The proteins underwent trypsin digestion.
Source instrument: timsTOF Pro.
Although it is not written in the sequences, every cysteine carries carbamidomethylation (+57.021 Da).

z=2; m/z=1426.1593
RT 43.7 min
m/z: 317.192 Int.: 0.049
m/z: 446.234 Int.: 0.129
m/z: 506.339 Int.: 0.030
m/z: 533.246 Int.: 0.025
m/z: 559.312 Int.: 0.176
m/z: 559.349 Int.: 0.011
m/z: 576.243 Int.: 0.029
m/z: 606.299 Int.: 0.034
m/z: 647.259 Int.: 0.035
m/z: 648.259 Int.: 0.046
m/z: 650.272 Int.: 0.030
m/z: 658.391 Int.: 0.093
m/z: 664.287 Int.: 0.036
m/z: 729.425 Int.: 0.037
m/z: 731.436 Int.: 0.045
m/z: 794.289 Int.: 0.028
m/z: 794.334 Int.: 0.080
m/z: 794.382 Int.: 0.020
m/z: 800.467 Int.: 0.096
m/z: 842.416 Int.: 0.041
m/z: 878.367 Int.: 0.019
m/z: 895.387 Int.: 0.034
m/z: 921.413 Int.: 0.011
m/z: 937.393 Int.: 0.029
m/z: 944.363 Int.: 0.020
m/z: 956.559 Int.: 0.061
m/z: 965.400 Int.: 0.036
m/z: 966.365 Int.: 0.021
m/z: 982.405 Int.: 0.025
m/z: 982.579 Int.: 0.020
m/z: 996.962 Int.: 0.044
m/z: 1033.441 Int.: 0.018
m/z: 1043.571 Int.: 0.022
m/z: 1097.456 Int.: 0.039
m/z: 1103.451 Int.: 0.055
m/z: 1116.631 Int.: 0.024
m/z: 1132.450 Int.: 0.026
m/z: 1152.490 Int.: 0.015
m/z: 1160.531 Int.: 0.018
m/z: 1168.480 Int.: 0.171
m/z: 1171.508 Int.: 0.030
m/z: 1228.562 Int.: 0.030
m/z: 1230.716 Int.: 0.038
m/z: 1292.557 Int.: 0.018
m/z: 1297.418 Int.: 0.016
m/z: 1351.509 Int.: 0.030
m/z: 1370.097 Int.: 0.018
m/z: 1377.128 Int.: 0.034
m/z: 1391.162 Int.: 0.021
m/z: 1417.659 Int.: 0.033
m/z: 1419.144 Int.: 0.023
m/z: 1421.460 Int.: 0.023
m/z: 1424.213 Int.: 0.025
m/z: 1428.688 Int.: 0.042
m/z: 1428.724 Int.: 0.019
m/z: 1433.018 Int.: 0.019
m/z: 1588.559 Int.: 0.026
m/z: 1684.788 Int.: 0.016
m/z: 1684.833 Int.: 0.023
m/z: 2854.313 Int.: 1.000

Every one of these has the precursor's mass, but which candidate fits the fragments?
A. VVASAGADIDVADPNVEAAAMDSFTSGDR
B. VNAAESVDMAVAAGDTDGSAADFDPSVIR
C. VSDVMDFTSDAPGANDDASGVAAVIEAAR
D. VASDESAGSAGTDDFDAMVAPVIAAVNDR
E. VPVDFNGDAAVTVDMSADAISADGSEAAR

Option C.

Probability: 0.99
Labelled peaks:
y3	317.192
y4	446.234
y5	559.312
b6	647.259
y6	658.391
y7	729.425
b7	794.334
y8	800.467
y18^2	842.416
b8	895.387
y10	956.559
b9	982.405
y11	1043.571
b10	1097.456
y24^2	1160.531
b11	1168.480
p-NH3^2	1417.659